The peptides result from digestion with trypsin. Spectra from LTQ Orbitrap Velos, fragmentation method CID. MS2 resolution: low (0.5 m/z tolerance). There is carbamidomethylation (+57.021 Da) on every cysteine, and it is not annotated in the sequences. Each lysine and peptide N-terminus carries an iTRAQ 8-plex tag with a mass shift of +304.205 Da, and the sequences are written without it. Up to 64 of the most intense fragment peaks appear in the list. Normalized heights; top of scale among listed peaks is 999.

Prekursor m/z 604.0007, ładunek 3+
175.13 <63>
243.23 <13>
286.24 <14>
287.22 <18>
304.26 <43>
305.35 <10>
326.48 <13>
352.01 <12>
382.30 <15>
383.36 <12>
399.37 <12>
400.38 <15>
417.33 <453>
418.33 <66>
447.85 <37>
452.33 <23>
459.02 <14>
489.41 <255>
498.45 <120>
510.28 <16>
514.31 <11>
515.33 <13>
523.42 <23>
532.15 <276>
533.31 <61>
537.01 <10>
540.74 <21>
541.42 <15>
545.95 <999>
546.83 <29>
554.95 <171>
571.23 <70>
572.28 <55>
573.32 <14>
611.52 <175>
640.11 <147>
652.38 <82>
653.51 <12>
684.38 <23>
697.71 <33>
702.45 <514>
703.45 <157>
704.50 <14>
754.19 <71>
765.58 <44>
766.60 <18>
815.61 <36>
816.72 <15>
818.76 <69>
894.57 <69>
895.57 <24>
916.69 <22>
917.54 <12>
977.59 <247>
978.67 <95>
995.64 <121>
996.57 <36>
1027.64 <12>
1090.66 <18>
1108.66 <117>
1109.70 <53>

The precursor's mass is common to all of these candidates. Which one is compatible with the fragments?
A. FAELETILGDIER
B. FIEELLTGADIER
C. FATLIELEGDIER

Result: A, FAELETILGDIER. Number of matched b and y ions: 16 for A, 5 for B and 7 for C.

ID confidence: firm
Assigned peaks:
175.13	y1
304.26	y2
417.33	y3
532.15	y4
702.45	y6
815.61	y7
916.69	y8
452.33	b1
652.38	b3
765.58	b4
894.57	b5
447.85	b5++
995.64	b6
498.45	b6++
1108.66	b7
554.95	b7++
611.52	b8++
640.11	b9++
697.71	b10++
754.19	b11++
818.76	b12++
684.38	y6-H2O
977.59	b6-H2O
489.41	b6-H2O++
545.95	b7-H2O++
418.33	y3 isotope
533.31	y4 isotope
653.51	b3 isotope
703.45	y6 isotope
766.60	b4 isotope
816.72	y7 isotope
895.57	b5 isotope
917.54	y8 isotope
978.67	b6-H2O isotope
996.57	b6 isotope
1109.70	b7 isotope